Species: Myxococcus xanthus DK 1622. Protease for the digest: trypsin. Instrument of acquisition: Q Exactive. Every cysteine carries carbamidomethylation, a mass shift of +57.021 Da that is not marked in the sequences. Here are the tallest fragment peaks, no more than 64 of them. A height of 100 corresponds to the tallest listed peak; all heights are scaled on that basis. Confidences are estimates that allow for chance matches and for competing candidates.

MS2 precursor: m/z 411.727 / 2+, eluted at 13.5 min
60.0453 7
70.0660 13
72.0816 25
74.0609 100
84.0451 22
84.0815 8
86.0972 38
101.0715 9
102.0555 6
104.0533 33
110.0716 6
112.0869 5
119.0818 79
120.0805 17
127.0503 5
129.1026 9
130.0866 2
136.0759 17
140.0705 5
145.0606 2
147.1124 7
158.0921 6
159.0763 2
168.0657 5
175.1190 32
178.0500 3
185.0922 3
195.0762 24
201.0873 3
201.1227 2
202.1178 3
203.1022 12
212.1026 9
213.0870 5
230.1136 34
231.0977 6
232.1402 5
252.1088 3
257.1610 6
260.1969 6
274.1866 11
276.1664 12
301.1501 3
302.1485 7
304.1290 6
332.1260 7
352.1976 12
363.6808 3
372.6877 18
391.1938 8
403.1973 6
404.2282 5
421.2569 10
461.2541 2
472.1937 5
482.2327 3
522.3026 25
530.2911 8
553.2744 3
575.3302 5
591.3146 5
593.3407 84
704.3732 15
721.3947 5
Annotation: y1 (175.1190), y2 (274.1866), y3 (421.2569), y4 (522.3026), y5 (593.3407), y6 (721.3947), b2 (230.1136), b3 (301.1501), y1-NH3 (158.0921), y2-NH3 (257.1610), y3-NH3 (404.2282), y5-H2O (575.3302), y6-NH3 (704.3732), y6-H2O^2 (352.1976), b2-H2O (212.1026), b2-NH3 (213.0870), a1 (74.0609), a2 (202.1178), imm. V (72.0816), imm. Q-NH3 (84.0451), imm. Q (101.0715), imm. R-NH3 (112.0869), imm. F (120.0805)
Possible identities:
1) TQATFVR [99%]
Mods: none
Monoisotopic mass: 821.4396 Da
Protein match: Inosine-5'-monophosphate dehydrogenase (guaB, Q1D5W4)
Neutral mass: 821.439 Da